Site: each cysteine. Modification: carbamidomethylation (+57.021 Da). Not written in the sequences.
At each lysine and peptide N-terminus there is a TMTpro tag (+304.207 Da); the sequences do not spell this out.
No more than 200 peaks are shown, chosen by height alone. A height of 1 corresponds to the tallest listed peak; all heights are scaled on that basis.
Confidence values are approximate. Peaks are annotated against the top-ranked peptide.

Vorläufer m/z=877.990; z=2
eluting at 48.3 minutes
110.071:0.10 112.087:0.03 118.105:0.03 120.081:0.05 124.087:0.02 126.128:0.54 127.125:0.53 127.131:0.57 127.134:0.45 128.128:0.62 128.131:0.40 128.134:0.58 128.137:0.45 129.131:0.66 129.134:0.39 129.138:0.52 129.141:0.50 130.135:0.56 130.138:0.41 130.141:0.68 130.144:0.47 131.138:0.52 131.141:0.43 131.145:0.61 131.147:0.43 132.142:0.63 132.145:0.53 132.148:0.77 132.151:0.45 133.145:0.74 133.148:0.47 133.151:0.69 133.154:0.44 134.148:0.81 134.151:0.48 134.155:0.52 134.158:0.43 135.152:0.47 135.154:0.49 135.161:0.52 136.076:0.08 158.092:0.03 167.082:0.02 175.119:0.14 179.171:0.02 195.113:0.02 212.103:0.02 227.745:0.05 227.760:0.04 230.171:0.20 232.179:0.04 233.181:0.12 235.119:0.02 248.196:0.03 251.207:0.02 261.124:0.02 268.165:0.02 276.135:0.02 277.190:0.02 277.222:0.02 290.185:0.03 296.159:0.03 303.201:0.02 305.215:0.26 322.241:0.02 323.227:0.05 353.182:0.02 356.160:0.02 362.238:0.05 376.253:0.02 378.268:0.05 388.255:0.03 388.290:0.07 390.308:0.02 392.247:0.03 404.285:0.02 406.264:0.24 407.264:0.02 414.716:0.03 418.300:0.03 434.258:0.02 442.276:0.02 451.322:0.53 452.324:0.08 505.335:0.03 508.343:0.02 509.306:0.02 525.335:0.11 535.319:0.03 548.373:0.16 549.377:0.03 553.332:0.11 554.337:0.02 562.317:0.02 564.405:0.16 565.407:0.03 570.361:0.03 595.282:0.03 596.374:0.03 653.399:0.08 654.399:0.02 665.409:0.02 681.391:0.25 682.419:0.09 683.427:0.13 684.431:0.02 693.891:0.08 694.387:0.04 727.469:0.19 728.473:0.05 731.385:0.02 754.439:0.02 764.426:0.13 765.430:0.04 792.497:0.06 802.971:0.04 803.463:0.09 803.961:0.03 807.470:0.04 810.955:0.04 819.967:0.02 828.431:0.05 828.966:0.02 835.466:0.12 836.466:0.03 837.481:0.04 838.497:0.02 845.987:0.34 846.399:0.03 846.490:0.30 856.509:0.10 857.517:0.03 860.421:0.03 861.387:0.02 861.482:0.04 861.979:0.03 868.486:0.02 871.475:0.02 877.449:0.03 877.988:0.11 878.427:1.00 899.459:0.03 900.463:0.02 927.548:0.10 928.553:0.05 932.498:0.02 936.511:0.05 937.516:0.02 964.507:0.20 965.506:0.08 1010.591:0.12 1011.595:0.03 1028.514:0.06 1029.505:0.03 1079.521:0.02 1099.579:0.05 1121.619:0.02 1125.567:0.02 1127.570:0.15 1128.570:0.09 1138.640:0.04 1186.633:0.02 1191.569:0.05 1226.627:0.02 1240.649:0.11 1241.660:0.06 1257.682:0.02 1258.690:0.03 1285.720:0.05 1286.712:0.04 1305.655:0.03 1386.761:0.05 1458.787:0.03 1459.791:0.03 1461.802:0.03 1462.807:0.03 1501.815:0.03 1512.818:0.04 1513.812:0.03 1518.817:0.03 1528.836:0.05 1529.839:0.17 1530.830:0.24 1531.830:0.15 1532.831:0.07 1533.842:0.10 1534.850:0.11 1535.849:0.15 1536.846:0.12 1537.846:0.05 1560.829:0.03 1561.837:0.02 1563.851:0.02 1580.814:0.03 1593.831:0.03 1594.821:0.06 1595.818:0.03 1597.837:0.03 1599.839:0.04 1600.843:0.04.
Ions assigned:
* 451.32 = y1
* 564.41 = y2
* 727.47 = y3
* 856.51 = y4
* 927.55 = y5
* 406.26 = b1
* 553.33 = b2
* 681.39 = b3
* 828.43 = b4
* 899.46 = b5
* 1028.51 = b6
* 1191.57 = b7
* 838.50 = y4-H2O
* 1010.59 = y6-CH4SO
* 1138.64 = y7-CH4SO
* 1285.72 = y8-CH4SO
* 535.32 = b2-H2O
* 764.43 = b4-CH4SO
* 835.47 = b5-CH4SO
* 964.51 = b6-CH4SO
* 1127.57 = b7-CH4SO
* 1240.65 = b8-CH4SO
* 378.27 = a1
* 525.34 = a2
* 653.40 = a3
* 845.99 = parent-CH4SO²⁺
* 877.99 = parent²⁺
* 120.08 = immonium F
* 136.08 = immonium Y
* 305.22 = cleaved tag
* 126.13 = tag reporter
* 127.13 = tag reporter
* 127.13 = tag reporter
* 127.13 = tag reporter
* 128.13 = tag reporter
* 128.13 = tag reporter
* 128.13 = tag reporter
* 128.14 = tag reporter
* 129.13 = tag reporter
* 129.13 = tag reporter
* 129.14 = tag reporter
* 129.14 = tag reporter
* 130.14 = tag reporter
* 130.14 = tag reporter
* 130.14 = tag reporter
* 130.14 = tag reporter
* 131.14 = tag reporter
* 131.14 = tag reporter
* 131.15 = tag reporter
* 131.15 = tag reporter
* 132.14 = tag reporter
* 132.15 = tag reporter
* 132.15 = tag reporter
* 132.15 = tag reporter
* 133.15 = tag reporter
* 133.15 = tag reporter
* 133.15 = tag reporter
* 133.15 = tag reporter
* 134.15 = tag reporter
* 134.15 = tag reporter
* 134.16 = tag reporter
* 134.16 = tag reporter
* 135.15 = tag reporter
* 135.15 = tag reporter
* 135.16 = tag reporter
* 407.26 = b1 iso1
* 452.32 = y1 iso1
* 554.34 = b2 iso1
* 565.41 = y2 iso1
* 654.40 = a3 iso1
* 728.47 = y3 iso1
* 765.43 = b4-CH4SO iso1
* 836.47 = b5-CH4SO iso1
* 846.49 = parent-CH4SO²⁺ iso1
* 857.52 = y4 iso1
* 900.46 = b5 iso1
* 928.55 = y5 iso1
* 965.51 = b6-CH4SO iso1
* 1011.60 = y6-CH4SO iso1
* 1128.57 = b7-CH4SO iso1
* 1241.66 = b8-CH4SO iso1
* 1286.71 = y8-CH4SO iso1
ID: TFQM(+15.99)AEYLK
How sure: near certain, 99%
Runners-up: nothing close
Cleavages seen: 8 of 8 | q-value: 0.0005 | From protein: Replication factor C subunit 2 (RFC2, P35250) | Protein positions: 305-313 | Protein's organism: Homo sapiens | Residues the ladder does not order: none

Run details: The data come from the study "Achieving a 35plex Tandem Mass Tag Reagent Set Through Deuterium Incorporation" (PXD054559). The sample was obtained from Homo sapiens. Sample conditions: material: cells. The peptides come from proteins digested with trypsin. The fragments were produced by HCD.